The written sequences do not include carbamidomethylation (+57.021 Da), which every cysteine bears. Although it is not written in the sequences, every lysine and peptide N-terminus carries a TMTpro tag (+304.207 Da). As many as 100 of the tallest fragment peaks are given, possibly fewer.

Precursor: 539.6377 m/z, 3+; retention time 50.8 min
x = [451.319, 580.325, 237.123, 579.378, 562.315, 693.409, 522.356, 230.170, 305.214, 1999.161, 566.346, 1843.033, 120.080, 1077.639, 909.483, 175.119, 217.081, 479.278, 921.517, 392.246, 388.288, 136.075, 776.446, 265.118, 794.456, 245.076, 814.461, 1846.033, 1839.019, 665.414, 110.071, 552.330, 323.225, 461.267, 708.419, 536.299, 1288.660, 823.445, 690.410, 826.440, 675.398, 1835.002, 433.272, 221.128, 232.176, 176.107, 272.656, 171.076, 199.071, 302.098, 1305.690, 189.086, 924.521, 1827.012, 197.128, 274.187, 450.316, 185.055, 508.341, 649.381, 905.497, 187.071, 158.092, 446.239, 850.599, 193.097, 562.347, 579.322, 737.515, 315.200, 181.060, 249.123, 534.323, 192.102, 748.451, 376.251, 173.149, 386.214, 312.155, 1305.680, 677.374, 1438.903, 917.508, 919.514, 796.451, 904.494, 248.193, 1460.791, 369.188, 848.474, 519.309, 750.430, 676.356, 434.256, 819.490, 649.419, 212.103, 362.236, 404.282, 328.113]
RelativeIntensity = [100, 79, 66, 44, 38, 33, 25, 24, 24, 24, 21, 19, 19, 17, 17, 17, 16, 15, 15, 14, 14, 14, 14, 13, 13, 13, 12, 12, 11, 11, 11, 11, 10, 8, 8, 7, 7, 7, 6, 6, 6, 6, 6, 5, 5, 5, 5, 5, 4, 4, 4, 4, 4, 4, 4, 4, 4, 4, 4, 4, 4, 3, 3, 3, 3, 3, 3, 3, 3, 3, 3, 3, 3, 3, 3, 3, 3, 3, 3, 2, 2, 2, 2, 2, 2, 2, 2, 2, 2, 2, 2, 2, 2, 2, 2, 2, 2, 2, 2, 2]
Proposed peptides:
  SSTLTDEGAK [confident]
PTMs: only the fixed ones
Formula: C56[13C]14H119N13[15N]4O25
Theoretical neutral mass: 1615.8914 Da
Organism: Mus musculus
Observed mass: 1615.891 Da
Order not fixed by the main ion series: none
Marked peaks: int ST-18 (171.076), int EG (187.071), int ST (189.086), int TD-18 (199.071), int TD (217.081), int DE (245.076), int DEG (302.098), whole tag (305.214), b1 (392.246), y1 (451.319), b2-18 (461.267), b2 (479.278), y2 (522.356), a3 (552.330), b3-18 (562.315), y3-17 (562.347), y3 (579.378), b3 (580.325), a4 (665.414), b4-18 (675.398), y4-18 (690.410), b4 (693.409), y4 (708.419), b5-18 (776.446), b5 (794.456), y5 (823.445), b6 (909.483)

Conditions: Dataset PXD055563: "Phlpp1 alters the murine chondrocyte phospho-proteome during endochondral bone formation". Organism of origin: Mus musculus. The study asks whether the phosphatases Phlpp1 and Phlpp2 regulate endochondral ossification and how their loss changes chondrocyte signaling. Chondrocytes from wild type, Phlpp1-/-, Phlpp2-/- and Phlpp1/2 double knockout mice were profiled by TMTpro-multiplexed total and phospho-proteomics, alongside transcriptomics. The sample: material: chondrocytes; extract: total protein (unenriched); fraction: 10. The proteins had been digested by trypsin. Tandem mass spectra were obtained on Orbitrap Fusion Lumos.